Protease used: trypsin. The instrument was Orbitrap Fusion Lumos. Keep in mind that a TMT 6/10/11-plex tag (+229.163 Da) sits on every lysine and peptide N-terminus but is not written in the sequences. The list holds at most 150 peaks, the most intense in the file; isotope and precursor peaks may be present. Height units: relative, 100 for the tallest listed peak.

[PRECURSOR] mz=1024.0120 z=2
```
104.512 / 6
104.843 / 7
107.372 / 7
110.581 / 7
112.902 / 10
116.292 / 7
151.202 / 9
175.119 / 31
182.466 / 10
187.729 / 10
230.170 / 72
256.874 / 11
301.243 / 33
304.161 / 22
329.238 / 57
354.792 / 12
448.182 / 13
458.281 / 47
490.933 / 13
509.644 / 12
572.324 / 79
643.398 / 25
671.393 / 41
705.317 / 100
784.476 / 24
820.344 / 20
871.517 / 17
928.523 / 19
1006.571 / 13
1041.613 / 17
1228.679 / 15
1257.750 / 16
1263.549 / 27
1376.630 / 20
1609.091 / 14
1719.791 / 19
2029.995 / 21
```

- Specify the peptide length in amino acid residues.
  17 residues.

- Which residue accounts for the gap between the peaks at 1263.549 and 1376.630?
  Here the gap is 113.081, a match for leucine or isoleucine (L/I) with its residue mass of 113.084.

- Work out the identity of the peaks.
  * 705.317 = y6
* 572.324 = b3
* 230.170 = cleaved tag
* 329.238 = b1
* 458.281 = b2
* 671.393 = b4
* 301.243 = a1
* 175.119 = y1
* 1263.549 = y12
* 643.398 = a4
* 784.476 = b5
* 304.161 = y2
* 1376.630 = y13
* 820.344 = y7
* 928.523 = b7
* 1041.613 = b8
* 871.517 = b6

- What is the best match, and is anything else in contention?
  * VENVLSGLGEDASNEER - near certain

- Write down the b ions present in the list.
  b1, b2, b3, b4, b5, b6, b7 and b8.

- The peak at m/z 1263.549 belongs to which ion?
  The peak at m/z 1263.549 is assigned to y12, which represents the last 12 residues (SGLGEDASNEER), charge 1+.

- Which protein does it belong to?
  Shroom family member 3 (SHROOM3, A0A8C0TT59), residues 1912 to 1928 (shared; other genes: 1).

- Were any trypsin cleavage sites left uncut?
  Zero.